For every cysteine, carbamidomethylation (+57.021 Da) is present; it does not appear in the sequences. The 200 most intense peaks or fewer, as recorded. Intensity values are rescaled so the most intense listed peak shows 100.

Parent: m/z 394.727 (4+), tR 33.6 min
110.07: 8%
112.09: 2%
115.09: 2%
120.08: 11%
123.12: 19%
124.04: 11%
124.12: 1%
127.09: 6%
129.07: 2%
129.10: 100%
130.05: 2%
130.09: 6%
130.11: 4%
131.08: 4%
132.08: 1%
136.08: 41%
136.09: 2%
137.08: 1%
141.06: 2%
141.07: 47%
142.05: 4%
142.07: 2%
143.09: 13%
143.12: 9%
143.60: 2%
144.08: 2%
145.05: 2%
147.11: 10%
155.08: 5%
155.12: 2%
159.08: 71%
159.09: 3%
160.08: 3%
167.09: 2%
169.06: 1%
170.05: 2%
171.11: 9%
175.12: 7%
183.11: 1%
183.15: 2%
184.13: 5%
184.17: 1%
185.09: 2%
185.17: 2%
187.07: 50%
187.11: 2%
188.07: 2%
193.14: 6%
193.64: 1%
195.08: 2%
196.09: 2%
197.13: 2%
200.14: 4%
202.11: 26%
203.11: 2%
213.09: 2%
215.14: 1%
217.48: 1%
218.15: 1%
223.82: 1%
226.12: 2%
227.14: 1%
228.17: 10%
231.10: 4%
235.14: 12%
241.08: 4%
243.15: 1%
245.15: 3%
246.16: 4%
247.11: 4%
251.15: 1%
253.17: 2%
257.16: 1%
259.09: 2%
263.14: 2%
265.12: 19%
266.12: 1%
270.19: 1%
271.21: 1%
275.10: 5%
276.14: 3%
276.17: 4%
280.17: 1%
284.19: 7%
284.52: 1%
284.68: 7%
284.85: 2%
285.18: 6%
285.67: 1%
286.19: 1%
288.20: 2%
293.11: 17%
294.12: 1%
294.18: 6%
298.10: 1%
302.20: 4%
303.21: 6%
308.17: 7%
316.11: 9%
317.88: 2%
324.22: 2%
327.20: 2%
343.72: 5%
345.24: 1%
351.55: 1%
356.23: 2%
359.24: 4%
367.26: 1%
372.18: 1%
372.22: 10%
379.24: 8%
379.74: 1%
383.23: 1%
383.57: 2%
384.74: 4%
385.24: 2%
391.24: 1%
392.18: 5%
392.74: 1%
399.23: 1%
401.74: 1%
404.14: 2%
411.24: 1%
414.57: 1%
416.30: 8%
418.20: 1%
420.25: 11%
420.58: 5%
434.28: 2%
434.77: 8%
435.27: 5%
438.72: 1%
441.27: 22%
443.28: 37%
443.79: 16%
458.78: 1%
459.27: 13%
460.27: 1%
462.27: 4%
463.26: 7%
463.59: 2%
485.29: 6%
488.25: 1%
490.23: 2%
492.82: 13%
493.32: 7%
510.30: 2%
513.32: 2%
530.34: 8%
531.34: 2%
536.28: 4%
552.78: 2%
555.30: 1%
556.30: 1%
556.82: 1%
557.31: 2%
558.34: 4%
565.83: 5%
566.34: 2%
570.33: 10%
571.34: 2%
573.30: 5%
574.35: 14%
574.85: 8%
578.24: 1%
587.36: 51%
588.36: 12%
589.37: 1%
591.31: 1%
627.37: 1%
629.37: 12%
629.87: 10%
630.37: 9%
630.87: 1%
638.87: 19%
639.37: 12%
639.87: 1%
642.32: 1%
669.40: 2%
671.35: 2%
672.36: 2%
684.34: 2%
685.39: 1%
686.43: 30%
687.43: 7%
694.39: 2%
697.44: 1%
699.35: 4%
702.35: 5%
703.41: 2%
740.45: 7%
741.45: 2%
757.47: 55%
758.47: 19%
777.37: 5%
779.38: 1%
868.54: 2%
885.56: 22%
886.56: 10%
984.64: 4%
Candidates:
  LGEEYVKAVGNLRK, 0.99
Mods: none | Elemental formula: C70H118N20O21 | Theoretical neutral mass: 1574.8780 Da | Precursor neutral mass: 1574.879 Da | Order taken from the database: L1-G2
What each peak is:
y(1)-H2O 129.10
y(7) 757.47
y(5) 587.36
immonium Y 136.08
y(8)++ 443.28
y(6) 686.43
y(8) 885.56
y(7) isotope 758.47
y(11)++ 638.87
y(8)++ isotope 443.79
y(10)++ 574.35
y(9)++ 492.82
y(5) isotope 588.36
y(11)++ isotope 639.37
y(8) isotope 886.56
y(5)-NH3 570.33
y(1) 147.11
a(2) 143.12
int. GEE 316.11
b(2) 171.11
y(8)-NH3++ 434.77
y(4) 530.34
y(3) 416.30
y(7)++ 379.24
y(9)++ isotope 493.32
y(6) isotope 687.43
y(7)-NH3 740.45
y(1)-NH3 130.09
y(5)++ 294.18
y(2) 303.21
y(6)++ 343.72
int. EYV 392.18
y(8)-NH3++ isotope 435.27
y(1)-H2O isotope 130.11
int. YVKA 462.27
y(9) 984.64
y(3)-NH3++ 200.14
y(4)-NH3 513.32
y(6)-NH3 669.40
y(5)-NH3 isotope 571.34
immonium R-NH3 112.09
int. KAVG 356.23
y(4) isotope 531.34
y(7)-NH3 isotope 741.45
y(12)-H2O++ 694.39
y(8)-NH3 868.54
y(4)-NH3++ 257.16
y(11)++ 2nd isotope 639.87
y(7)++ isotope 379.74
int. GEE-H2O 298.10
immonium Y isotope 137.08
y(5)-NH3++ 285.67
y(5) 2nd isotope 589.37
int. YVK 391.24
y(10)+++ 383.23

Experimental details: The biological material was derived from Homo sapiens. Sample details: strain: primary adipose-derived stem cells; medium: StemPro E8 serum- and albumin-free medium; time: 24 h preconditioning; method: nanoUPLC C18 reversed phase, Q Exactive Plus, positive mode, label-free. The fragments were produced by HCD.